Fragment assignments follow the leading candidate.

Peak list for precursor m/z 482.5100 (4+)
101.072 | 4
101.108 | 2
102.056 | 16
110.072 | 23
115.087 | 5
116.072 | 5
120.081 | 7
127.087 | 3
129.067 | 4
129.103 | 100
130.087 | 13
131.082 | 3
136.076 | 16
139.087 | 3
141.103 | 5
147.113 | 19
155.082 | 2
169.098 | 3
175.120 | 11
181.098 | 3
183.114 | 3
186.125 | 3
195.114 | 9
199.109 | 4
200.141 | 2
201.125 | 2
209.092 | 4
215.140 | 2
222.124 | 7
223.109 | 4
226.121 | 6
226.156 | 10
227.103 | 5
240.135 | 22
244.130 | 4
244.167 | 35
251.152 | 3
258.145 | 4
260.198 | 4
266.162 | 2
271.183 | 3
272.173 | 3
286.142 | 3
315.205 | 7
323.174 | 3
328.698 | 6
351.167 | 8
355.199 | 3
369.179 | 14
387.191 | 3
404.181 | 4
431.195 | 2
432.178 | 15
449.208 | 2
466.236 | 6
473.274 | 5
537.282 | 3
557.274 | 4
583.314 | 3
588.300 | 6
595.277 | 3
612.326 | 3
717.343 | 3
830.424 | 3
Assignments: imm K = 101.108 | a1 = 102.056 | y1-H2O = 129.103 | y1-NH3 = 130.087 | y1 = 147.113 | y2-H2O = 226.156 | b2-H2O = 240.135 | y2 = 244.167 | b2 = 258.145 | y6-NH3++ = 286.142 | y3 = 315.205 | internal-KEP = 355.199 | b3-H2O = 369.179 | b3 = 387.191 | b4-H2O = 466.236 | y5 = 473.274 | y10++ = 537.282 | internal-PEKLD = 583.314 | y6 = 588.300 | b5-H2O = 595.277 | y7 = 717.343 | y8 = 830.424
Peptide candidates: {"EKEPEKLDKLEN[+0.9840]SAAPK": 0.90}
Modified residues: deamidation on N12 | Chemical formula: C83H139N21O31 | Bonds covered: 10 of 16 | Order taken from the database: E1-K2, P4-L7, D8-K9, S13-A14

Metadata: Species sampled: Homo sapiens. Sample details: material: peripheral blood mononuclear cells; treatment: untreated control; extract: nuclear proteins; method: Q Exactive LC-MS/MS. Proteins were digested with trypsin. Ions fragmented via HCD.